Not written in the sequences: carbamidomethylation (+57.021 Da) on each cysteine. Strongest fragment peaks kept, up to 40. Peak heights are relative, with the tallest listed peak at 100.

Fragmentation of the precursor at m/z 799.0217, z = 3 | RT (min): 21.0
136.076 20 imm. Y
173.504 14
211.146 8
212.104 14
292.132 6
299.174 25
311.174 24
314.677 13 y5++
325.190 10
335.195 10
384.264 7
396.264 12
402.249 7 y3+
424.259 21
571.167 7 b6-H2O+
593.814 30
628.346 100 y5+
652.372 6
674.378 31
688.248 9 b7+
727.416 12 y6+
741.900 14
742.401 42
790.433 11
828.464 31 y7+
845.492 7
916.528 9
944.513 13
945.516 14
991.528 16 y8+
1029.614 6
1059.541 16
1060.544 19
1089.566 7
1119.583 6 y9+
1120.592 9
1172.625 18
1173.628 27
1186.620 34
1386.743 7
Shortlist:
1) EDDGDGVAWDSEQYTVPEVQR (confidence 90%)
Calculated mass: 2394.0248 Da; Error: +7.7 ppm; Matched intensity: 32%; Bonds covered: 7 of 20; From protein: 3-isopropylmalate dehydrogenase (LEU2, P04173); Protein's organism: Saccharomyces cerevisiae; Observed mass: 2394.043 Da

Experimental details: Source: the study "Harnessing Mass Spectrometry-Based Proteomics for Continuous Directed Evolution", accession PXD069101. Taxonomy: Saccharomyces cerevisiae. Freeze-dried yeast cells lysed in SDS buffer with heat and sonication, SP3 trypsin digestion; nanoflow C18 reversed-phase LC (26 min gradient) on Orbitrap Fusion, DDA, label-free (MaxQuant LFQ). Recorded for this sample: method: nano C18 LC, Orbitrap Fusion DDA, label-free. Cleavage enzyme: trypsin. Fragmentation = HCD.